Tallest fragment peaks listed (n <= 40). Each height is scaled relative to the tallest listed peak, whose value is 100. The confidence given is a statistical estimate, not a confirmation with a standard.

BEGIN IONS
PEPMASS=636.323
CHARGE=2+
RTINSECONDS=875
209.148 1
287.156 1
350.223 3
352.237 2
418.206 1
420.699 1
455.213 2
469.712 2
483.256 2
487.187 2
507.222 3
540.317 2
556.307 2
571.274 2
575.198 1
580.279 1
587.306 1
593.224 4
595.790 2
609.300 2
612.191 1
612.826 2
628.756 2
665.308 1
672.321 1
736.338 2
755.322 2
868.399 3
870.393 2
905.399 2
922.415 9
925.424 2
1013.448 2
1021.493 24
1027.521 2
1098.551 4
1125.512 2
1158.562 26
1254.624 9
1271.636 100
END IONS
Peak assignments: y8 = 922.415, y9 +V = 1021.493, y10 +H = 1158.562, b3 +IHV = 350.223, b7 = 868.399, b10 +SGI = 1125.512, y8-NH3 = 905.399, y10-NH3²⁺ = 571.274, b5-NH3 = 665.308, b8-NH3²⁺ = 469.712, p = 1271.636
Peptide: IHVW[Dioxidation]NGESGIK
Posterior probability: 0.75
Runners-up: something else [0.25]

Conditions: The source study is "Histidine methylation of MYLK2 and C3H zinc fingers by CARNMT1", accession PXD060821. The study's record names Caenorhabditis elegans and Homo sapiens. Sample details: strain: Flp-In T-REx 293 (HEK293-derived). The peptides come from proteins digested with trypsin. Spectrometer: timsTOF Pro.